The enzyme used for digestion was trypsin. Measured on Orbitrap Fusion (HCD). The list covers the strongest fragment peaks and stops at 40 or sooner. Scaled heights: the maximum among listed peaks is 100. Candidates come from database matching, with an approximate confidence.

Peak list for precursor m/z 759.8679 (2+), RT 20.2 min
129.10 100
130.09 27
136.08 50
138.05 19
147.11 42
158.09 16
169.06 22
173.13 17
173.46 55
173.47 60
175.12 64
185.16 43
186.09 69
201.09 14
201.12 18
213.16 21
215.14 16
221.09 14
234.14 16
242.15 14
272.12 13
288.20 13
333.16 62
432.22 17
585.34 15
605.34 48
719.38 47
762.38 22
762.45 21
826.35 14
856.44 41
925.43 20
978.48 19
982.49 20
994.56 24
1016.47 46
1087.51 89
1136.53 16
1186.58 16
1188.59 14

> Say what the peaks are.
mz,ion
136.08,Imm-Y
158.09,a_2
169.06,b_2-NH3
175.12,y_1
186.09,b_2
333.16,b_3
432.22,b_4
605.34,y_5
719.38,y_6
856.44,y_7
1016.47,y_8
1087.51,y_9
1186.58,y_10

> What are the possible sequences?
ANFVAC[Carbamidomethyl]HNPAYVR
Chance of being right: 0.99

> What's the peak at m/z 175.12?
It is y_1 at m/z 175.12: the last residue (R), charge 1+.